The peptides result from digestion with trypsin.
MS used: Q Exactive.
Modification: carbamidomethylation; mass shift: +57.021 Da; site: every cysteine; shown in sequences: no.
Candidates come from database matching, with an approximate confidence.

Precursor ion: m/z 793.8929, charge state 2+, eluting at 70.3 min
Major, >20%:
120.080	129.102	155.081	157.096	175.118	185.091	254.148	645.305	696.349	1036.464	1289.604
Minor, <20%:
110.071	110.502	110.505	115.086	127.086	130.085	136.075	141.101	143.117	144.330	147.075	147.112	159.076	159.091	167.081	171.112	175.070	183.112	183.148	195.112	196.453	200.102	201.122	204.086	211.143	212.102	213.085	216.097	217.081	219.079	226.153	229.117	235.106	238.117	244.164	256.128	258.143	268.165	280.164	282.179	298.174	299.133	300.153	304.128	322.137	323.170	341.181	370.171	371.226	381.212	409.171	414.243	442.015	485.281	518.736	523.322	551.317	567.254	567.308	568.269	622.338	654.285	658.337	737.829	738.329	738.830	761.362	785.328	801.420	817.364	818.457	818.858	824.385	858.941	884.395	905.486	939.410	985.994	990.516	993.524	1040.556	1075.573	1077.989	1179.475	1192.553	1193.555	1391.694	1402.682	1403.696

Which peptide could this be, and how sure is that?
SPLPGVPDQQTYER [99%]

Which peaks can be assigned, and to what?
1036.464  y8
1289.604  y11
185.091  b2
645.305  y11²⁺
254.148  int PGV
157.096  a2
175.118  y1
824.385  y6
518.736  y8²⁺
136.075  immonium Y
298.174  b3
1193.555  y10+i
1192.553  y10
551.317  b6
523.322  a6
280.164  b3-H2O
1403.696  y12+i
568.269  y4
1402.682  y12
939.410  y7
268.165  int LPG
167.081  b2-H2O